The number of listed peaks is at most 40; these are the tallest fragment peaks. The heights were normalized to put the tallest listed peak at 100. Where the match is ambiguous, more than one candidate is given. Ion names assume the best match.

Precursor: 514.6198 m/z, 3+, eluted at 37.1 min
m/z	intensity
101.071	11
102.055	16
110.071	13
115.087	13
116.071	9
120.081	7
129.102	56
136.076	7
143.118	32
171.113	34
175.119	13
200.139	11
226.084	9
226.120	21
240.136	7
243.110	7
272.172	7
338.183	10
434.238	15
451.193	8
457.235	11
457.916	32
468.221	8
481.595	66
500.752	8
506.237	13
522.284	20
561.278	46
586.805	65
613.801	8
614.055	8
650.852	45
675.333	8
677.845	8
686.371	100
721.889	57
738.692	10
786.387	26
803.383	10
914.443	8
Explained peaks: 101.071: immonium Q, 102.055: immonium E, 143.118: a2, 171.113: b2, 175.119: y1, 200.139: int(AK), 434.238: y10(3+), 457.916: y11(3+), 481.595: y12(3+), 522.284: y8(2+), 586.805: y9(2+), 650.852: y10(2+), 686.371: y11(2+), 721.889: y12(2+)
Peptide matches: {"VAAKELEQVNRER": "very high, 99%"}
Chemical formula: C64H112N22O22
Precursor mass error: +3.5 ppm
Bond coverage: 6 of 12
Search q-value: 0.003
Residues the ladder does not order: L6-E12

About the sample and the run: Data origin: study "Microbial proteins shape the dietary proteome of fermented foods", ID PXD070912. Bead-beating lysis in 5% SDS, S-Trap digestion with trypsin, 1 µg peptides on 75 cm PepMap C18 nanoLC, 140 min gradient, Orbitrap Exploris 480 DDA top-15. Sample details: material: tempeh; extract: SDS lysate, S-Trap tryptic peptides. Protein digestion was performed with trypsin. Which instrument and fragmentation? Orbitrap Exploris 480 and HCD.